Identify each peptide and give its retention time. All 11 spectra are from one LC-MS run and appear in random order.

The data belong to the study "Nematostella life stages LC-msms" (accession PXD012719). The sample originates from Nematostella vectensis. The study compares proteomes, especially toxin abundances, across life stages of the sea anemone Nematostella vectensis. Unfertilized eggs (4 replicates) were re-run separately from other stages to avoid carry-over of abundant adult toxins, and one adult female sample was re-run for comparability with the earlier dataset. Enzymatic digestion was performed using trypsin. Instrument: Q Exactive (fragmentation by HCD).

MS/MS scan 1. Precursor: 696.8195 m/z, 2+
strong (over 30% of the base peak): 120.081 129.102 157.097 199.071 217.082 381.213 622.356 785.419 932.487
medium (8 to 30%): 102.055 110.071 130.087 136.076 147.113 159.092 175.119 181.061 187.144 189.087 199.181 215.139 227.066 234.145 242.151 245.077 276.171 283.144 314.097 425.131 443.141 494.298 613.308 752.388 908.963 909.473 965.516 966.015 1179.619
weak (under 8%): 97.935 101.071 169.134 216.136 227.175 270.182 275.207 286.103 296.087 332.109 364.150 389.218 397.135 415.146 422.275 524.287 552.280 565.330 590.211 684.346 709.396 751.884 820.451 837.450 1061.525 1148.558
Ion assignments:
147.113 y1
234.145 y2
381.213 y3
494.298 y4
565.330 y5
622.356 y6
785.419 y7
932.487 y8
1061.525 y9
1148.558 y10
245.077 b2
332.109 b3
129.102 y1-H2O
130.087 y1-NH3
216.136 y2-H2O
227.066 b2-H2O
314.097 b3-H2O
443.141 b4-H2O
590.211 b5-H2O
102.055 a1
217.082 a2
242.151 int(GAL)
364.150 int(SEF)
389.218 int(GALF)
120.081 F immonium
136.076 Y immonium
Interpretation: EDSEFYGALFSK - confident, 99%
RT (min): 102.4

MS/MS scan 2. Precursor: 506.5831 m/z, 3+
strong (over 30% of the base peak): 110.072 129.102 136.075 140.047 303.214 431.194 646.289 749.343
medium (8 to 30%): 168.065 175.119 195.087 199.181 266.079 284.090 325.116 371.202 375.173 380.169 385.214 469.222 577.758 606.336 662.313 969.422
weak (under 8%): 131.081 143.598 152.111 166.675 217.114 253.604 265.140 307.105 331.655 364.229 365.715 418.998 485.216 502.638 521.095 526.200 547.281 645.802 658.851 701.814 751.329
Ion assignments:
175.119 y1
303.214 y2
152.111 y2^2
547.281 y4
662.313 y5
331.655 y5^2
749.343 y6
375.173 y6^2
969.422 y8
485.216 y8^2
577.758 y10^2
646.289 y11^2
431.194 y11^3
364.229 b3
606.336 b6
143.598 y2-NH3^2
265.140 y4-H2O^2
199.181 a2
195.087 int(HG)
380.169 int(HGQG)
110.072 H immonium
136.075 Y immonium
Interpretation: IIHGQGYSDEDKR - confident, 99%
RT (min): 44.7

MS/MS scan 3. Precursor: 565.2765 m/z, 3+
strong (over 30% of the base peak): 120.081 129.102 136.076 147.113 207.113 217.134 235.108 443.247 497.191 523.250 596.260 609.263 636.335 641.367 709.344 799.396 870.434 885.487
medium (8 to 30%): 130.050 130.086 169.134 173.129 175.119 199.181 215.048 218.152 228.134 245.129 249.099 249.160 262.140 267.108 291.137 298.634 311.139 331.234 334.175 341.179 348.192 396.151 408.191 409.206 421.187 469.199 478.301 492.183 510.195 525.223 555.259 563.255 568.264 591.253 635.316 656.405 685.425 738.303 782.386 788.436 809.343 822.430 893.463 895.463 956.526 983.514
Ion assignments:
147.113 y1
218.152 y2
331.234 y3
478.301 y4
641.367 y5
788.436 y6
885.487 y7
443.247 y7^2
956.526 y8
267.108 b2
396.151 b3
510.195 b4
609.263 b5
738.303 b6
809.343 b7
129.102 y1-H2O
130.086 y1-NH3
249.099 b2-H2O
492.183 b4-H2O
591.253 b5-H2O
408.191 int(PFY)
555.259 int(PFYF)
120.081 F immonium
136.076 Y immonium
Interpretation: EHENVEAPFYFLAK - confident, 99%
RT (min): 96.7

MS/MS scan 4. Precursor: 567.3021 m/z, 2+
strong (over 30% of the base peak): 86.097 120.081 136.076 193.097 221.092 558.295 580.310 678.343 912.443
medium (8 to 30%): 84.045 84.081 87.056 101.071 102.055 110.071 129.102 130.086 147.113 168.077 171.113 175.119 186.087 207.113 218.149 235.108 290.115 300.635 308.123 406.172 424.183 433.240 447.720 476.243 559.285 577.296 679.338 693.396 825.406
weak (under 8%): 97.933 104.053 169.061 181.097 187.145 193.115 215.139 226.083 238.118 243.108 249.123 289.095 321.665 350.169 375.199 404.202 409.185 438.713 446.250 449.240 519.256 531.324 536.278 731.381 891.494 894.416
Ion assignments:
147.113 y1
218.149 y2
433.240 y4
580.310 y5
693.396 y6
891.494 y8
446.250 y8^2
186.087 b2
243.108 b3
129.102 y1-H2O
130.086 y1-NH3
168.077 b2-H2O
169.061 b2-NH3
226.083 b3-NH3
424.183 b5-NH3
536.278 b6-H2O
101.071 a1
558.295 p-H2O^2
449.240 int(TIFS)
84.045 Q-NH3 immonium
84.081 K-NH3 immonium
86.097 L/I immonium
120.081 F immonium
Interpretation: QGGPTIFSQAK - confident, 99%
RT (min): 57.8

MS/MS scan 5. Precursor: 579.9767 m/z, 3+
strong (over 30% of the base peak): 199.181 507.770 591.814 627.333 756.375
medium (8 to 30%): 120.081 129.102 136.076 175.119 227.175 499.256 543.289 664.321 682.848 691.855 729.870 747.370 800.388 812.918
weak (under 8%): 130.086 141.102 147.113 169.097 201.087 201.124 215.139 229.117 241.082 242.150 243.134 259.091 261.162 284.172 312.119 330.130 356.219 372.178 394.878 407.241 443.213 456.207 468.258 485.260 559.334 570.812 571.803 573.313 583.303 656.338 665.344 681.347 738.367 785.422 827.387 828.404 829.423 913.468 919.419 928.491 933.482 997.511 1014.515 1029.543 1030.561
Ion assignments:
175.119 y1
559.334 y4
507.770 y9^2
543.289 y10^2
591.814 y11^2
627.333 y12^2
691.855 y13^2
756.375 y14^2
812.918 y15^2
227.175 b2
356.219 b3
485.260 b4
997.511 y9-NH3
499.256 y9-NH3^2
583.303 y11-NH3^2
682.848 y13-H2O^2
747.370 y14-H2O^2
199.181 a2
141.102 int(AP-CO)
169.097 int(AP)
201.087 int(EA)
201.124 int(EV-CO)
215.139 int(IE-CO)
229.117 int(EV)
241.082 int(EE-H2O)
243.134 int(IE)
259.091 int(EE)
312.119 int(EEA-H2O)
330.130 int(EEA)
372.178 int(IEE)
443.213 int(IEEA)
456.207 int(PGVSD)
Interpretation: IIEEAPAPGVSDEVRR - confident, 99%
RT (min): 56.6

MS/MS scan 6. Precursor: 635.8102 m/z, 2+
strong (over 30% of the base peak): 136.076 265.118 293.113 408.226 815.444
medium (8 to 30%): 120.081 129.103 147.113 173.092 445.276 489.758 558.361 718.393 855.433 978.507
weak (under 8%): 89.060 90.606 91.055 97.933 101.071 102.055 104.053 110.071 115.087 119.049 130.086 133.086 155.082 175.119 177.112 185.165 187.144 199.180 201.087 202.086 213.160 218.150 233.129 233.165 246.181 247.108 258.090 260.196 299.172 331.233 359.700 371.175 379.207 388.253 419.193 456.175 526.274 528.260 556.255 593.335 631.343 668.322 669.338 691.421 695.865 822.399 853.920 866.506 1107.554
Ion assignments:
147.113 y1
260.196 y2
331.233 y3
388.253 y4
445.276 y5
558.361 y6
718.393 y7
359.700 y7^2
815.444 y8
408.226 y8^2
978.507 y9
489.758 y9^2
1107.554 y10
293.113 b2
456.175 b3
129.103 y1-H2O
130.086 y1-NH3
265.118 a2
258.090 int(PC(+57.02))
299.172 int(IGGA)
371.175 int(PC(+57.02)I)
556.255 int(PC(+57.02)IGGA)
102.055 E immonium
136.076 Y immonium
Interpretation: YEYPC(+57.02)IGGAIK - confident, 99%
RT (min): 78.4

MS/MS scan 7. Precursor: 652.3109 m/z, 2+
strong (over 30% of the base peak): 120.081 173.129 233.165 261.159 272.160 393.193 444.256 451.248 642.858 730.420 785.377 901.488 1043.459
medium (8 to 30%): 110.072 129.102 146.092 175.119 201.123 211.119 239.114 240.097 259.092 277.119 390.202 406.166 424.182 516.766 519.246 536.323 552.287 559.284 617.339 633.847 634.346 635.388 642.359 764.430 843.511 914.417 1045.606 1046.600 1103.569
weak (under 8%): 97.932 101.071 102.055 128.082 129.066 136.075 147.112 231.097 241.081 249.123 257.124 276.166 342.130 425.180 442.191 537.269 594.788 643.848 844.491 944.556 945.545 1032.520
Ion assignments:
175.119 y1
276.166 y2
444.256 y4
559.284 y5
785.377 y7
393.193 y7^2
914.417 y8
1043.459 y9
261.159 b2
390.202 b3
519.246 b4
233.165 a2
231.097 int(EE-CO)
241.081 int(EE-H2O)
249.123 int(FE-CO)
259.092 int(EE)
277.119 int(FE)
342.130 int(PED)
102.055 E immonium
120.081 F immonium
Interpretation: LFEEPEDPATR - confident, 99%
RT (min): 65.5

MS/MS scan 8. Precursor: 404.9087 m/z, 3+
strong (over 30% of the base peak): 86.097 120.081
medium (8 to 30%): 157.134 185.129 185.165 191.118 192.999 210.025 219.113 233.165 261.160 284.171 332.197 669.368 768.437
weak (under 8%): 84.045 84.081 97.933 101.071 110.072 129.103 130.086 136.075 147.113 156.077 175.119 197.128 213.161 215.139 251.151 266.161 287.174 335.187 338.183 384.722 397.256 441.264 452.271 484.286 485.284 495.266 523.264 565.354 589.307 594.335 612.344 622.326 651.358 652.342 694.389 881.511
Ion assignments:
147.113 y1
284.171 y2
397.256 y3
484.286 y4
612.344 y5
669.368 y6
335.187 y6^2
768.437 y7
384.722 y7^2
441.264 y8^2
185.129 b2
332.197 b3
129.103 y1-H2O
130.086 y1-NH3
266.161 y2-H2O
594.335 y5-H2O
651.358 y6-H2O
652.342 y6-NH3
157.134 a2
185.165 int(LV-CO)
191.118 int(AF-CO)
213.161 int(LV)
219.113 int(AF)
233.165 int(FL-CO)
251.151 int(LH)
261.160 int(FL)
338.183 int(SLH)
84.045 Q-NH3 immonium
84.081 K-NH3 immonium
86.097 L/I immonium
101.071 Q immonium
110.072 H immonium
120.081 F immonium
Interpretation: LAFLVGQSLHK - confident, 99%
RT (min): 73.7

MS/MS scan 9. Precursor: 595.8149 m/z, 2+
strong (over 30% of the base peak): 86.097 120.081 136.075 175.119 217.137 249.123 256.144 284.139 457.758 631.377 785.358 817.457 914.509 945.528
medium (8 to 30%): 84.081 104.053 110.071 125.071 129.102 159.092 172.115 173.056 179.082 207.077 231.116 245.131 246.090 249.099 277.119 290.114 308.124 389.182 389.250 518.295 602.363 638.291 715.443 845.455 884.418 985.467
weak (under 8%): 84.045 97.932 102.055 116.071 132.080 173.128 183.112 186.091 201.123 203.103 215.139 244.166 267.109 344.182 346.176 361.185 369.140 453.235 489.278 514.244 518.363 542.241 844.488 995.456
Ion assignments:
175.119 y1
389.250 y3
518.295 y4
631.377 y5
817.457 y6
914.509 y7
457.758 y7^2
277.119 b2
542.241 b4-H2O
102.055 a1
249.123 a2
346.176 a3
215.139 int(TL)
256.144 int(PW-CO)
284.139 int(PW)
344.182 int(LET)
84.045 E-H2O immonium
86.097 L/I immonium
120.081 F immonium
159.092 W immonium
Interpretation: EFPWLETLR - confident, 99%
RT (min): 118.3

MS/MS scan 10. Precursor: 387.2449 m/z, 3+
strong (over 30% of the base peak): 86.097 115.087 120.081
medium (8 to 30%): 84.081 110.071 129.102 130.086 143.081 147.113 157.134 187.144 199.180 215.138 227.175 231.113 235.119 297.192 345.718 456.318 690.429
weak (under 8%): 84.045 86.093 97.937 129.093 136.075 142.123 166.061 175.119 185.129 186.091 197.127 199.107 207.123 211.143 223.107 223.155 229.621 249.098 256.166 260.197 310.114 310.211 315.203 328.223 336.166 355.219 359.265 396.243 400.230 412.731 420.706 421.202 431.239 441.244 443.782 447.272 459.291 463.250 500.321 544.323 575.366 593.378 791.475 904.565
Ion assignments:
147.113 y1
260.197 y2
359.265 y3
456.318 y4
593.378 y5
297.192 y5^2
690.429 y6
345.718 y6^2
791.475 y7
396.243 y7^2
904.565 y8
143.081 b2
256.166 b3
129.102 y1-H2O
130.086 y1-NH3
443.782 y8-H2O^2
500.321 y9-H2O^2
115.087 a2
157.134 int(AL-CO)
185.129 int(AL)
187.144 int(LT-CO)
197.127 int(PV)
199.107 int(TP)
199.180 int(LL-CO)
207.123 int(PH-CO)
215.138 int(LT)
227.175 int(LL)
235.119 int(PH)
310.211 int(PVL)
328.223 int(LLT)
336.166 int(TPH)
431.239 int(PHPV)
447.272 int(HPVL)
544.323 int(PHPVL)
84.081 K-NH3 immonium
86.097 L/I immonium
110.071 H immonium
Interpretation: AALLTPHPVLK - confident, 99%
RT (min): 58.3

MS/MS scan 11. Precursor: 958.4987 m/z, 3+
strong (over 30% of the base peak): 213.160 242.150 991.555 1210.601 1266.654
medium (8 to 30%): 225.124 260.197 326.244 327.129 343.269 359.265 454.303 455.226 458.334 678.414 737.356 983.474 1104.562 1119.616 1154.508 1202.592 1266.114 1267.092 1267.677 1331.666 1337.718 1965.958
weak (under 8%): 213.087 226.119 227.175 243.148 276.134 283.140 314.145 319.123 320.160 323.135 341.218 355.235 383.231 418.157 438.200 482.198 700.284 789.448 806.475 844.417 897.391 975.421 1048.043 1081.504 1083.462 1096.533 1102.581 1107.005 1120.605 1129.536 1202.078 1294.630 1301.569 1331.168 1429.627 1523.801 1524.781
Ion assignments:
260.197 y2
359.265 y3
458.334 y4
678.414 y6
806.475 y7
991.555 y9
1119.616 y10
1337.718 y12
1523.801 y13
1965.958 y17
983.474 y17^2
1104.562 y19^2
1210.601 y21^2
1331.168 y23^2
213.160 b2
326.244 b3
454.303 b4
789.448 y7-NH3
1102.581 y10-NH3
1202.078 y21-NH3^2
1266.114 y22-NH3^2
213.087 int(PD)
226.119 int(QP)
227.175 int(II)
242.150 int(IQ)
276.134 int(FQ)
283.140 int(PGQ)
314.145 int(QGQ)
320.160 int(GYV)
327.129 int(PDN)
355.235 int(IIQ)
418.157 int(C(+57.02)WA)
455.226 int(PDNK)
700.284 int(PGQC(+57.02)WA)
1331.666 y23^2 iso1
Interpretation: VIIQPDNKPGQC(+57.02)WAFQGQQGYVVIK - confident, 99%
RT (min): 94.9